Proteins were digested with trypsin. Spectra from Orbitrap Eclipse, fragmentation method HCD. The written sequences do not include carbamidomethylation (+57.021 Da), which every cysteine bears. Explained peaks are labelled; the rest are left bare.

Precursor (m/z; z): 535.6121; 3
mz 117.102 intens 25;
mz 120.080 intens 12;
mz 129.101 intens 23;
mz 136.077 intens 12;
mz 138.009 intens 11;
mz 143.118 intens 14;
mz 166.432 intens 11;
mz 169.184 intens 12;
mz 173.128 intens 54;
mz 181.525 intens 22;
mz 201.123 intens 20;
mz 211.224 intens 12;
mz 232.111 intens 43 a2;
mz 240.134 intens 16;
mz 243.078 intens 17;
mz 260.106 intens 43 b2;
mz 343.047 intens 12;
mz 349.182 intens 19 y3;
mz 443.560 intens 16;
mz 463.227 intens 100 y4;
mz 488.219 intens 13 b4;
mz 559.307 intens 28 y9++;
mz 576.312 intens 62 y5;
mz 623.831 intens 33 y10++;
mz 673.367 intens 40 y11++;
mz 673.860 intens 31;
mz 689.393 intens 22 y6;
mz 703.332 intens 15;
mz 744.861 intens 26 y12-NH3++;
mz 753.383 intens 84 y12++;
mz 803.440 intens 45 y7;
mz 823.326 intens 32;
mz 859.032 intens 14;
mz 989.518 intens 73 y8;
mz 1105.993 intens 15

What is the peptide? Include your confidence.
VCVEKWNLLNSSR - firm, 99%

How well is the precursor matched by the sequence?
Taking 535.6120 as the calculated m/z, the error equals +0.3 ppm.